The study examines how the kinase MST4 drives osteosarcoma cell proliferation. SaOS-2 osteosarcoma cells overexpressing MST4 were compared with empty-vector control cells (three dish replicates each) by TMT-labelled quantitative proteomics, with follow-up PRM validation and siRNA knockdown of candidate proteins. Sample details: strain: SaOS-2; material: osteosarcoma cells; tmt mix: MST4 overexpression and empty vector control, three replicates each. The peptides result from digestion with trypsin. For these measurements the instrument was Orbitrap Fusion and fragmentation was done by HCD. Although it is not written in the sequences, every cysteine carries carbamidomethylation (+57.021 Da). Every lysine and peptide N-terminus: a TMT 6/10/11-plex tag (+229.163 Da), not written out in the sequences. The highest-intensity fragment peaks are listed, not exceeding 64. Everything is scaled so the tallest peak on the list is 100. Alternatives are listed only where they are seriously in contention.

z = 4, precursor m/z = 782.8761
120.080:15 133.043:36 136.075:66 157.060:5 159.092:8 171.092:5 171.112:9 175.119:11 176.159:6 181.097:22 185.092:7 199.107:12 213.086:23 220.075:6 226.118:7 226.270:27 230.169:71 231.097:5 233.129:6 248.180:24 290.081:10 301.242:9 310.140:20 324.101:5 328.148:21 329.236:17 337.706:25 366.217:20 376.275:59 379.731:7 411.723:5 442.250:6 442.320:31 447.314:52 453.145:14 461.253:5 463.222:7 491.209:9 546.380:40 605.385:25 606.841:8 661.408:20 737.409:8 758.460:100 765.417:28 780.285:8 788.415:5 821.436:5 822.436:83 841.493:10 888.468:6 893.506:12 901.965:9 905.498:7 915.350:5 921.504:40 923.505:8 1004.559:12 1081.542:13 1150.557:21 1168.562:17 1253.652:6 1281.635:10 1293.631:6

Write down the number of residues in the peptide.
A total of 22 residues.

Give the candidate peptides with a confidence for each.
- VLYCGVCSLPTEYCEYM[Oxidation]PDVAK (99%)

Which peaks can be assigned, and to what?
* 133.043 = imm. C(cam)
* 136.075 = imm. Y
* 171.112 = int. VA
* 181.097 = int. PT-H2O
* 185.092 = int. PD-CO
* 199.107 = int. PT
* 213.086 = int. PD
* 230.169 = intact tag
* 231.097 = int. TE
* 290.081 = int. CE
* 301.242 = a1
* 310.140 = int. PTE-H2O
* 324.101 = int. YC
* 328.148 = int. PTE
* 329.236 = b1
* 376.275 = y1
* 379.731 = y5++
* 442.320 = b2
* 447.314 = y2
* 453.145 = int. EYC
* 491.209 = int. PTEY
* 546.380 = y3
* 605.385 = b3
* 661.408 = y4
* 758.460 = y5
* 765.417 = b4
* 780.285 = int. PTEYCE
* 822.436 = b5
* 841.493 = y6-CH4SO
* 888.468 = y6-NH3
* 893.506 = a6
* 905.498 = y6
* 921.504 = b6
* 1004.559 = y7-CH4SO
* 1081.542 = b7
* 1150.557 = b8-H2O
* 1168.562 = b8
* 1253.652 = a9
* 1281.635 = b9
* 1293.631 = y9-CH4SO

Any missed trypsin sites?
It has none.

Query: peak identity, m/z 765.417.
That's b4 at m/z 765.417, in other words the first 4 residues (VLYC), charge 1+.

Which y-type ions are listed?
y1, y2, y3, y4, y5 and y6.